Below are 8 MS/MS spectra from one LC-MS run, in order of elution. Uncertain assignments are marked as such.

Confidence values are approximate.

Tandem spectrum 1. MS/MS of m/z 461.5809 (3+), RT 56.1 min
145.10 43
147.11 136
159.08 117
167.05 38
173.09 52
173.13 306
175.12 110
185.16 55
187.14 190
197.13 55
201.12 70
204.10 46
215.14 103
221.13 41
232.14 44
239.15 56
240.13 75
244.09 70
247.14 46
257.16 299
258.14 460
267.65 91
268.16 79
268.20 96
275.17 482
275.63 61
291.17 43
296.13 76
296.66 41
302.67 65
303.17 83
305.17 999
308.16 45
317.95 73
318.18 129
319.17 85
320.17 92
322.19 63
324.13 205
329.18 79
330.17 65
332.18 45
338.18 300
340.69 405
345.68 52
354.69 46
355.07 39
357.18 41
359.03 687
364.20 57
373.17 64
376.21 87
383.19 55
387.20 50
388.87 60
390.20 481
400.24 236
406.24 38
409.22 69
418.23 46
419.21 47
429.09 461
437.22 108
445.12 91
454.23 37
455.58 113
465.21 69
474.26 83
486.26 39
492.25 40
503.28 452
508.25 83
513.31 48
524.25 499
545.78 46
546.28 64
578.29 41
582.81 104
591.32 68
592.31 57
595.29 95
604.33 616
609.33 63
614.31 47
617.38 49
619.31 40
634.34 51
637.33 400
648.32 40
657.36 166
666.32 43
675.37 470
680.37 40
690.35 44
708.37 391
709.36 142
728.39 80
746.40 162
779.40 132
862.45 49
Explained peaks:
int. AT-CO	145.10
y1+	147.11
int. AT	173.09
a2+	173.13
int. TL-CO	187.14
int. TL-H2O	197.13
b2+	201.12
int. TL	215.14
int. DQ	244.09
y2-H2O+	257.16
y2-NH3+	258.14
y2+	275.17
int. HE(+57.02)-CO	296.13
y5++	302.67
b5++	319.17
b3-H2O+	320.17
int. HE(+57.02)	324.13
y6-H2O++	329.18
int. TLD	330.17
b3+	338.18
b6-H2O++	345.68
b6++	354.69
int. LDQ	357.18
y3-NH3+	373.17
y3+	390.20
int. IHE(+57.02)	437.22
parent-H2O+++	455.58
y4-NH3+	486.26
y4+	503.28
int. HE(+57.02)LA	508.25
b4+	524.25
b10-H2O++	545.78
y10-H2O++	582.81
y5+	604.33
a5+	609.33
b5-H2O+	619.31
b5+	637.33
y6-H2O+	657.36
y6+	675.37
a6+	680.37
b6-H2O+	690.35
b6+	708.37
y7-H2O+	728.39
y7+	746.40
b7+	779.40
Proposed peptide: SIHE(+57.02)LAATLDQK, 0.70; else another sequence or form, 0.30
Precursor neutral mass: 1381.721 Da

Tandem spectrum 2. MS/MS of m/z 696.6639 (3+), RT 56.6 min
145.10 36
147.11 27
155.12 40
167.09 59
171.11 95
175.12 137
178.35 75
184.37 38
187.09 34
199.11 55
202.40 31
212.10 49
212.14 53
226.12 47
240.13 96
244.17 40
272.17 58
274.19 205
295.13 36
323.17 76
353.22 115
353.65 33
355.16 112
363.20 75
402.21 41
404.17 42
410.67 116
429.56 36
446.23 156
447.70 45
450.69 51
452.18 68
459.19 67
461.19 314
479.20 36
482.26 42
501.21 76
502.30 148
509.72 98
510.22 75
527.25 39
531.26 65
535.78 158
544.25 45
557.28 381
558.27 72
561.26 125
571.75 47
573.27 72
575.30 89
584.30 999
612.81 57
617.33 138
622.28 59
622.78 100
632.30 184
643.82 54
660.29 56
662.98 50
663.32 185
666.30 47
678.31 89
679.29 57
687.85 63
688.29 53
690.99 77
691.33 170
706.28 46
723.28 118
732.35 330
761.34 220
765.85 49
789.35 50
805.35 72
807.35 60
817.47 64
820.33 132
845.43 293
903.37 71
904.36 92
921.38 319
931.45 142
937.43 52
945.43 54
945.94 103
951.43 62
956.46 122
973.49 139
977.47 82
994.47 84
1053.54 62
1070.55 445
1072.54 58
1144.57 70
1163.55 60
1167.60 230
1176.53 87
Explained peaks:
a2+	171.11
y1+	175.12
b2+	199.11
int. NP	212.10
y2+	274.19
int. PPQ	323.17
b7++	404.17
b8-H2O++	452.18
b8++	461.19
b9-NH3++	501.21
y4+	502.30
b9++	509.72
y9++	535.78
y10-H2O++	575.30
y10++	584.30
y5+	617.33
b11++	622.28
y17+++	662.98
b6+	679.29
parent-NH3+++	690.99
parent-NH3+++ isotope	691.33
y6+	732.35
b7+	807.35
y7+	845.43
b8-H2O+	903.37
b8-NH3+	904.36
b8+	921.38
y16++	945.43
y8-NH3+	956.46
y8+	973.49
y9-NH3+	1053.54
y9+	1070.55
y10+	1167.60
Proposed peptide: TPGNDH(+57.02)QNPPQIDDVEVR, 0.60; else TPGND(+57.02)HQNPPQIDDVEVR, 0.10; else another sequence or form, 0.30
Precursor neutral mass: 2086.970 Da

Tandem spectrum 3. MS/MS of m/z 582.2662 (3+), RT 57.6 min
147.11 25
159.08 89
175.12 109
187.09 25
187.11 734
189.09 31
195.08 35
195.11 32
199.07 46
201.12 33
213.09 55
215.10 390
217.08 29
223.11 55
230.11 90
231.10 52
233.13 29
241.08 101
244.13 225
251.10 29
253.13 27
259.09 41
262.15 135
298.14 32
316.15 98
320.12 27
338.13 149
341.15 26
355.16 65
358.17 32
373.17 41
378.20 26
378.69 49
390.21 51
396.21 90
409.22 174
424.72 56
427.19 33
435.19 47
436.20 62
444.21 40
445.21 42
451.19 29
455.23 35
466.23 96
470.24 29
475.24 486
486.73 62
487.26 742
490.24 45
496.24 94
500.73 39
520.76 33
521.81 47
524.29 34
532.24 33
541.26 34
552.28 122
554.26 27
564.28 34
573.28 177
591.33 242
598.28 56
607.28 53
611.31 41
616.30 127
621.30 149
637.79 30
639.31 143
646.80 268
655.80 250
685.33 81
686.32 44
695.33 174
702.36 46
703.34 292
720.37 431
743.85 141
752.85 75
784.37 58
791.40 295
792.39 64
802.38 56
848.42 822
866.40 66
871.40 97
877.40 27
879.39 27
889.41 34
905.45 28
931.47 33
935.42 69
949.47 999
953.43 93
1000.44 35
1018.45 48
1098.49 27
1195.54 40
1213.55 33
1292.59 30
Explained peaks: nothing assigned
Proposed peptide: unidentified
Precursor neutral mass: 1743.777 Da

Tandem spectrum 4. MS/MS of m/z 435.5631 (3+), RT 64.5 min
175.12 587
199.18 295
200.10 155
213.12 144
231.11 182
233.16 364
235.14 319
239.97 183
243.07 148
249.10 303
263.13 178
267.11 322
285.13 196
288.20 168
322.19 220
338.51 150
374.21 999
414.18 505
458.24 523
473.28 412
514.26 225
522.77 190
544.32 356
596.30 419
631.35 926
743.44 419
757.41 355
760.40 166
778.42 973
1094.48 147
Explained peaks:
y1+	175.12
int. AQ	200.10
a2+	233.16
int. EH-H2O	249.10
int. EH	267.11
int. HF	285.13
y3+	374.21
int. FEH	414.18
y8++	458.24
y4+	473.28
y9++	522.77
y5+	544.32
y10++	596.30
y6+	631.35
y7+	778.42
Proposed peptide: LFEHFSAVAQR, 0.99
Precursor mass error: +0.1 ppm
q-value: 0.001
Precursor neutral mass: 1303.667 Da

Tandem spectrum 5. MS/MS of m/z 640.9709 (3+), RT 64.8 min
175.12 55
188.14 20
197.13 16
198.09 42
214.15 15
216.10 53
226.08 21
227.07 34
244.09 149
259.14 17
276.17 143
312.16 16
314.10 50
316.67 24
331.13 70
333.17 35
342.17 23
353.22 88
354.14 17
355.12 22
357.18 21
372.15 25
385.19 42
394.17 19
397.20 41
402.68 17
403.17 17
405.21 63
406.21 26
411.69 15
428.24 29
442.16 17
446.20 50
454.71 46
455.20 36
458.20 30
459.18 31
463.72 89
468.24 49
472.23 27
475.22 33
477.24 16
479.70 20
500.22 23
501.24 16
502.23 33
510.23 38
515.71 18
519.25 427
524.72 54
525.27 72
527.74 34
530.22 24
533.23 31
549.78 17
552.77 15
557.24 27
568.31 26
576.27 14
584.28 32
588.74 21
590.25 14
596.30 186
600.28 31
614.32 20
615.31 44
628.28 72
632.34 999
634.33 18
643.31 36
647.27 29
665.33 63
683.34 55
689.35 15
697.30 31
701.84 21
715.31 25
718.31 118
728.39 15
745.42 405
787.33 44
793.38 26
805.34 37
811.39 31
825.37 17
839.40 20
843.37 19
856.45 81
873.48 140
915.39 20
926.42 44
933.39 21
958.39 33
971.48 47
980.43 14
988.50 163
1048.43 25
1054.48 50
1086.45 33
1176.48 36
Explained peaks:
y5++	316.67
y7-H2O++	428.24
y4-NH3+	502.23
y4+	519.25
y5-H2O+	614.32
y5-NH3+	615.31
y5+	632.34
y6-NH3+	728.39
y6+	745.42
y7-NH3+	856.45
y7+	873.48
b9+	1048.43
b10+	1176.48
Proposed peptide: TQETLEEGC(+57.02)QLIDKAW, 0.85; else another sequence or form, 0.15
Precursor mass error: -1.4 ppm
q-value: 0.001
Precursor neutral mass: 1919.891 Da

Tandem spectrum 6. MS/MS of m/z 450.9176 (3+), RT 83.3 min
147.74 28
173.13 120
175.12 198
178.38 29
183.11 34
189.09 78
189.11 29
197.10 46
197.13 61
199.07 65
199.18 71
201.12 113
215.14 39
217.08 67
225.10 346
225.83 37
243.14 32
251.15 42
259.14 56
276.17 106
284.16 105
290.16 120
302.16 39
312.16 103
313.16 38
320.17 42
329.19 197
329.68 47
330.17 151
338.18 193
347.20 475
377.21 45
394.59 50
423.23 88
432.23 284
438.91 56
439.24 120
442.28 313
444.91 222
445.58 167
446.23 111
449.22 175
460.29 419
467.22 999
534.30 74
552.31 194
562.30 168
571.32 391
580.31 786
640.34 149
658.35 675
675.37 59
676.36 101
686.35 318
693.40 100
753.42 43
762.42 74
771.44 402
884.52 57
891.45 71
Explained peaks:
int. SL-CO	173.13
y1+	175.12
int. SL-H2O	183.11
a2+	197.10
int. SE(-18.01)	199.07
int. SL	201.12
int. LE-CO	215.14
b2+	225.10
int. LE	243.14
y2-NH3+	259.14
y2+	276.17
b3-H2O+	320.17
y3-H2O+	329.19
y6++	329.68
b3+	338.18
y3+	347.20
y7-H2O++	377.21
y4-H2O+	442.28
parent-H2O+++	444.91
b8++	446.23
b4-H2O+	449.22
y4+	460.29
b4+	467.22
a5+	552.31
b5-H2O+	562.30
y5+	571.32
b5+	580.31
y6-H2O+	640.34
y6+	658.35
b6+	693.40
y7-H2O+	753.42
b7-H2O+	762.42
y7+	771.44
y8+	884.52
b8+	891.45
Proposed peptide: HSLEILSE(-18.01)LATR, 0.80; else HSLEILS(-18.01)ELATR, 0.05
Precursor neutral mass: 1349.731 Da

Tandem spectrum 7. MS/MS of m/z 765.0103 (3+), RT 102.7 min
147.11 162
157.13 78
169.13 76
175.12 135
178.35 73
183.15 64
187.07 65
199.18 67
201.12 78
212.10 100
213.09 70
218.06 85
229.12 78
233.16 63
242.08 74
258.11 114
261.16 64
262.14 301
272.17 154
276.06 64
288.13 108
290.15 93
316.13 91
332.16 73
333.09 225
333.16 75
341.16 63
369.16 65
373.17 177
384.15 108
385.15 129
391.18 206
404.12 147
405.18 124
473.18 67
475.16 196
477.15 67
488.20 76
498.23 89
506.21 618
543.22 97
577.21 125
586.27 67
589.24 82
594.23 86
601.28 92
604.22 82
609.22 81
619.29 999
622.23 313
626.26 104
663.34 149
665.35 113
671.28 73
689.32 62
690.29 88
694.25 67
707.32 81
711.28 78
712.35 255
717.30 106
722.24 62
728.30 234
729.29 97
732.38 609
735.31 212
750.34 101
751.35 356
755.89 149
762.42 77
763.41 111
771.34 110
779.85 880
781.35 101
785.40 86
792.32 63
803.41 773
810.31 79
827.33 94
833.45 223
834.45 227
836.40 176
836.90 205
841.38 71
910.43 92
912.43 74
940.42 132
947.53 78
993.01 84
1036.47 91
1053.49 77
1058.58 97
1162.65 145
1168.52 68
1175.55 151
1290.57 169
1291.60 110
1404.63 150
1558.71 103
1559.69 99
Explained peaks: nothing assigned
Proposed peptide: no peptide assigned
Precursor neutral mass: 2292.009 Da

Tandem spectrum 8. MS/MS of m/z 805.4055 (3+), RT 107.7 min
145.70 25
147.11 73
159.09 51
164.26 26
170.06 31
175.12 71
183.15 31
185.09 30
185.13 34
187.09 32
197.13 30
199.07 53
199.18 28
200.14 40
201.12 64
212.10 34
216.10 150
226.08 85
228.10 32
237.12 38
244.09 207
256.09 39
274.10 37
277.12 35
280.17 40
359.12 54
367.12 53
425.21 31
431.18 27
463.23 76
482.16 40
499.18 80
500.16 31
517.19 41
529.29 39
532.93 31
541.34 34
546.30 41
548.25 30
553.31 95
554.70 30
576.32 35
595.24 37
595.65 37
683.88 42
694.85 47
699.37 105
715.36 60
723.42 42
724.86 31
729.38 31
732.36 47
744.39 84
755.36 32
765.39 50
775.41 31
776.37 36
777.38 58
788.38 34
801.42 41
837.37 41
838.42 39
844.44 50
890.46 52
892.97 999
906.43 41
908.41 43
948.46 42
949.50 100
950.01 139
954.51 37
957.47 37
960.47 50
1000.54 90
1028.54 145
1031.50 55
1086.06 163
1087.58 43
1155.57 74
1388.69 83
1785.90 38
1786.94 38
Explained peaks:
y1+	147.11
int. PS	185.09
int. SI	201.12
a2+	216.10
b2-H2O+	226.08
b2+	244.09
int. DGT-H2O	256.09
int. DGT	274.10
b3+	359.12
y4+	463.23
b5-H2O+	499.18
b5-NH3+	500.16
b5+	517.19
y5+	576.32
y12++	694.85
y13++	744.39
b16++	838.42
y15++	844.44
y16++	892.97
y17++	949.50
y19++	1028.54
y20++	1086.06
y12+	1388.69
Proposed peptide: NEDGTIPSIVADH(+57.02)IGVYLGC(+57.02)VK, 0.65; else NEDGTIPSIVAD(+57.02)HIGVYLGC(+57.02)VK, 0.10; else another sequence or form, 0.25
Precursor neutral mass: 2413.195 Da

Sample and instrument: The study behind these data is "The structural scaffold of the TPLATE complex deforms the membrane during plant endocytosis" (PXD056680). The material is from Arabidopsis thaliana. The study determines the structure and flexibility of the plant TPLATE endocytic complex by integrative structural approaches including crosslinking mass spectrometry. Protein digestion was performed with trypsin.